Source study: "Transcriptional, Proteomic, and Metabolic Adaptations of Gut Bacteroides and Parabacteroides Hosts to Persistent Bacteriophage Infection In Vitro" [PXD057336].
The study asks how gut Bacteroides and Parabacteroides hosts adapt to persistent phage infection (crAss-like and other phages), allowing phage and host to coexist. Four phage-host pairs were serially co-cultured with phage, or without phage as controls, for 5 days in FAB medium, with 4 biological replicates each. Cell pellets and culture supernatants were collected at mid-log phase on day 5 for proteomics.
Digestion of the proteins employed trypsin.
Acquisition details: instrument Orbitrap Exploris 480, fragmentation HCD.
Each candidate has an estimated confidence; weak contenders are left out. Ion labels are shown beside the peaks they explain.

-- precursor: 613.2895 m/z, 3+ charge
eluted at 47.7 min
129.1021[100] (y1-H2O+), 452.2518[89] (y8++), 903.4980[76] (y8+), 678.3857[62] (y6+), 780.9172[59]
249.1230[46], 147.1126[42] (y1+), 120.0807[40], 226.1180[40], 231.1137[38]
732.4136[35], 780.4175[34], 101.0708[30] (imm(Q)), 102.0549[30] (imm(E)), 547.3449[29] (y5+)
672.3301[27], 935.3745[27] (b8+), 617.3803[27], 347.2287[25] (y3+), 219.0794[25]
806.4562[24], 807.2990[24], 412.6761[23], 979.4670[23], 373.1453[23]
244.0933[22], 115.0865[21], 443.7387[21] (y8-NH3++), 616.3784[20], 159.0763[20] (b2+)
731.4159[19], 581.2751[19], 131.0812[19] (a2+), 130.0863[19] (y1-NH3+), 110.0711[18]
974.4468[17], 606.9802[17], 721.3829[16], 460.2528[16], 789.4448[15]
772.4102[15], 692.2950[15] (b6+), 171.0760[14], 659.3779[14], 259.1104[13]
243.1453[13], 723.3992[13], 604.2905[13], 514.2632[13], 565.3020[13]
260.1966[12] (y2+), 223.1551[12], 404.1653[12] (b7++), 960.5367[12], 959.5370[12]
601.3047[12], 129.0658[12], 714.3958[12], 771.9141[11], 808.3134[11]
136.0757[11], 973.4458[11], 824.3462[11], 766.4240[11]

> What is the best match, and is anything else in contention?
ASM(ox)KEEDQPQMTVSLK
Estimated confidence: 90%